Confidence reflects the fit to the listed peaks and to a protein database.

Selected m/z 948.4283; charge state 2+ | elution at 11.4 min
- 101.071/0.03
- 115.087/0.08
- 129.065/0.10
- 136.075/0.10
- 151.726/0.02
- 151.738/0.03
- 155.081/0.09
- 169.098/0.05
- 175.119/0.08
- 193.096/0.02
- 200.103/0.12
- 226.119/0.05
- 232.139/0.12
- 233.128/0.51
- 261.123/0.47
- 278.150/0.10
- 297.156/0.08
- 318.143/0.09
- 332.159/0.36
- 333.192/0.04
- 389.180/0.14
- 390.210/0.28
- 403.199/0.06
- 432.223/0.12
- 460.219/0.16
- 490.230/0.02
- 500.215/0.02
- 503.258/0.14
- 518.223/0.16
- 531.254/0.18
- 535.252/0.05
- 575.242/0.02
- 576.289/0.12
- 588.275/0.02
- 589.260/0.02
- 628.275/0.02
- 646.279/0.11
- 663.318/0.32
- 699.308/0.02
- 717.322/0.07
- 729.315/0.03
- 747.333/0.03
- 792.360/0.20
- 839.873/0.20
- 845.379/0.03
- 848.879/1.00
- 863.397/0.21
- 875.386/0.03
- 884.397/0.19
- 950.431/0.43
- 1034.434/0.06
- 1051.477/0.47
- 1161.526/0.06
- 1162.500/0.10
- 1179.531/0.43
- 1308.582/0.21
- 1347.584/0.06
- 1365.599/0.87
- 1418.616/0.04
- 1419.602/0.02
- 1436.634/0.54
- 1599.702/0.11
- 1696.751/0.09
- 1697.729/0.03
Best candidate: GAAPYAGEQTSAESWGTGR (99%)
Mods: none
Formula: C80H118N24O30
Calculated monoisotopic mass: 1894.8446 Da
Precursor error: -1.3 ppm
Explained intensity: 92%
From protein: Large ribosomal subunit protein uL4 (rpl4, Q54Z69)
Species: Dictyostelium discoideum
Specificity: one end was not made by the enzyme
Marked peaks:
* 175.119 = y1
* 232.139 = y2
* 333.192 = y3
* 390.210 = y4
* 576.289 = y5
* 663.318 = y6
* 792.360 = y7
* 863.397 = y8
* 950.431 = y9
* 1051.477 = y10
* 1179.531 = y11
* 1308.582 = y12
* 1365.599 = y13
* 1436.634 = y14
* 1599.702 = y15
* 1696.751 = y16
* 848.879 = y16^2+
* 884.397 = y17^2+
* 129.065 = b2
* 200.103 = b3
* 297.156 = b4
* 460.219 = b5
* 531.254 = b6
* 588.275 = b7
* 717.322 = b8
* 845.379 = b9
* 1161.526 = y11-H2O
* 1162.500 = y11-NH3
* 646.279 = y12-NH3^2+
* 1347.584 = y13-H2O
* 1418.616 = y14-H2O
* 1419.602 = y14-NH3
* 839.873 = y16-H2O^2+
* 875.386 = y17-H2O^2+
* 699.308 = b8-H2O
* 101.071 = a2
* 432.223 = a5
* 503.258 = a6
* 169.098 = int AP
* 233.128 = int PY-CO
* 261.123 = int PY
* 332.159 = int APY
* 389.180 = int PYAG
* 403.199 = int AAPY
* 518.223 = int PYAGE
* 136.075 = imm Y

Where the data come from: The study covers Dictyostelium discoideum and Salmonella enterica subsp. enterica serovar Typhimurium str. 14028S. Sample details: fraction: gel slice 6. The enzyme used for digestion was trypsin. Measured on Q Exactive (HCD).